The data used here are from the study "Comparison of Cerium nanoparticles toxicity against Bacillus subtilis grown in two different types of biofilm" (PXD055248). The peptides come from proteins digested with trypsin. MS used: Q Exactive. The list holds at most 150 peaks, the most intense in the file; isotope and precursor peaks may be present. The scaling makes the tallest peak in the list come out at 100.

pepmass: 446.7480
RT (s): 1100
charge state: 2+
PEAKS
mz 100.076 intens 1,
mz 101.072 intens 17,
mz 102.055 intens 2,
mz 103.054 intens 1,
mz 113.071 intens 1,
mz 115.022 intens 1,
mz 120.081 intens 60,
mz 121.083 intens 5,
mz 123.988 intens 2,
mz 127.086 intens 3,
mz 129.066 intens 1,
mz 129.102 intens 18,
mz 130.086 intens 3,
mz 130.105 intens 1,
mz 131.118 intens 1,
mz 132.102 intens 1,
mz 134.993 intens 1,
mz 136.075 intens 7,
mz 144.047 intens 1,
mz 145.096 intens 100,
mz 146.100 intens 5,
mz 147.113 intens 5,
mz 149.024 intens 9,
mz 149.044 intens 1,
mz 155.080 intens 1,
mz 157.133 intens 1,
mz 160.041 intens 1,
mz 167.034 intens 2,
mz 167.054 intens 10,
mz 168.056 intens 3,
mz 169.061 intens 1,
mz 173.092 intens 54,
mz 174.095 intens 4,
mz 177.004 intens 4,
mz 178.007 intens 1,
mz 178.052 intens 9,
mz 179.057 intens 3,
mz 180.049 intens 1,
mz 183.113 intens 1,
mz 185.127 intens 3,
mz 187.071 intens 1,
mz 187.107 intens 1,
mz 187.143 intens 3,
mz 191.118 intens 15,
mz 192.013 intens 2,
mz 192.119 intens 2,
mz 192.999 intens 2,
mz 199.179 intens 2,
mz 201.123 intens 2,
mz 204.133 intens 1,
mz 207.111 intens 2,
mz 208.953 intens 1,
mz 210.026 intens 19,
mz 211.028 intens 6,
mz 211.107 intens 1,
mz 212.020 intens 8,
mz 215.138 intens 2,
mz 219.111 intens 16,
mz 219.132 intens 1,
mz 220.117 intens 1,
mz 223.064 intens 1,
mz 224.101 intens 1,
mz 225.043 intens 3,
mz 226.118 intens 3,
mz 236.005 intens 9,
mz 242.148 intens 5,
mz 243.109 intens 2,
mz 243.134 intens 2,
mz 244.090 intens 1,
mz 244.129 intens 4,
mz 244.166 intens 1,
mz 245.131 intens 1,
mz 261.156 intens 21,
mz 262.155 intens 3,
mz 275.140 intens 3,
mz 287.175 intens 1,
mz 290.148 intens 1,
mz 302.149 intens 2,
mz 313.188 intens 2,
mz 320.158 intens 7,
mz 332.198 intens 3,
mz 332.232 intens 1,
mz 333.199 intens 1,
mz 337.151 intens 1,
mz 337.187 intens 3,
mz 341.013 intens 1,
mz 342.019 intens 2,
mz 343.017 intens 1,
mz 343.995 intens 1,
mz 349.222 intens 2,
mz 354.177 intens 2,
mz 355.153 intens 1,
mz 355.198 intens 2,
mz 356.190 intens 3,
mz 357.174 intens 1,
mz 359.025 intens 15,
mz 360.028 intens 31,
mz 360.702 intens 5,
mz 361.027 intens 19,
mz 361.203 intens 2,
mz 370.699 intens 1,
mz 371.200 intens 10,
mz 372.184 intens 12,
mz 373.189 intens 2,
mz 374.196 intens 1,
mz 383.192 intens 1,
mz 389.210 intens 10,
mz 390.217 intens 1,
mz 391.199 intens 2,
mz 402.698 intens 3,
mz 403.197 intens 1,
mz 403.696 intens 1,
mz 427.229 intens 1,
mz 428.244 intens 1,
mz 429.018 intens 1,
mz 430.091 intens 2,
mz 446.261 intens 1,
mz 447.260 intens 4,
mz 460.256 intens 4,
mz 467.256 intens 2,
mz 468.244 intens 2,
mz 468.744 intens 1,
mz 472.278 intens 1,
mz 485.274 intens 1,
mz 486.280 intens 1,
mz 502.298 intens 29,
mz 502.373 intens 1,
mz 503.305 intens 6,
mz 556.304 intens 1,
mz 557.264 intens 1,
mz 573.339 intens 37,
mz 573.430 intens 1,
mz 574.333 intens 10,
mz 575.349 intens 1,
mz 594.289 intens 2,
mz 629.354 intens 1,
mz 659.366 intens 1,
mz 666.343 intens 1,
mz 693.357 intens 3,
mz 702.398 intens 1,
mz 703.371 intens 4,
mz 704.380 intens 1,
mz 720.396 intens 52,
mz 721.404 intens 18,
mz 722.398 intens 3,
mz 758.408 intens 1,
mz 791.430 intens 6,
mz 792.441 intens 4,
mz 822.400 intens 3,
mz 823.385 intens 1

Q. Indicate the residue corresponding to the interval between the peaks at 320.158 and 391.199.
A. Measured gap 71.041 versus residue mass 71.037: a match to alanine (A).

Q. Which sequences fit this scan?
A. TAFALQNK
Conf.: 99%

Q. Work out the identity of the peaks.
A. 147.113 y1+ +K, 261.156 y2+ +N, 389.210 y3+ +Q, 502.298 y4+ +L, 573.339 y5+ +A, 287.175 y5++, 720.396 y6+ +F, 360.702 y6++, 791.430 y7+ +A, 173.092 b2+ +TA, 320.158 b3+ +F, 391.199 b4+ +A, 129.102 y1-H2O+, 130.086 y1-NH3+, 244.129 y2-NH3+, 371.200 y3-H2O+, 372.184 y3-NH3+, 485.274 y4-NH3+, 556.304 y5-NH3+, 703.371 y6-NH3+, 155.080 b2-H2O+, 302.149 b3-H2O+, 145.096 a2+, 157.133 AL-CO internal, 185.127 AL internal, 191.118 AF-CO internal, 219.111 AF internal, 242.148 LQ internal, 243.109 QN internal, 290.148 AFA internal, 313.188 ALQ internal, 332.198 FAL internal, 356.190 LQN internal, 427.229 ALQN internal, 460.256 FALQ internal, 101.072 Imm-Q, 120.081 Imm-F, 121.083 Imm-F 13C, 130.105 y1-H2O+ 13C, 146.100 a2+ 13C, 174.095 b2+ 13C, 192.119 AF-CO internal 13C, 245.131 y2-NH3+ 13C, 333.199 FAL internal 13C, 361.203 y6++ 13C, 373.189 y3-NH3+ 13C, 374.196 y3-NH3+ 13C2, 390.217 y3+ 13C, 503.305 y4+ 13C, 704.380 y6-NH3+ 13C, 721.404 y6+ 13C

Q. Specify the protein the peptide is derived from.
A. D-aminopeptidase (dppA, P26902), residues 198 to 205.

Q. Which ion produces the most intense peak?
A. Peak at m/z 145.096, assigned a2+: the first 2 residues (TA), charge 1+, minus CO.

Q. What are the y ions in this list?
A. y1, y2, y3, y4, y5, y6 and y7.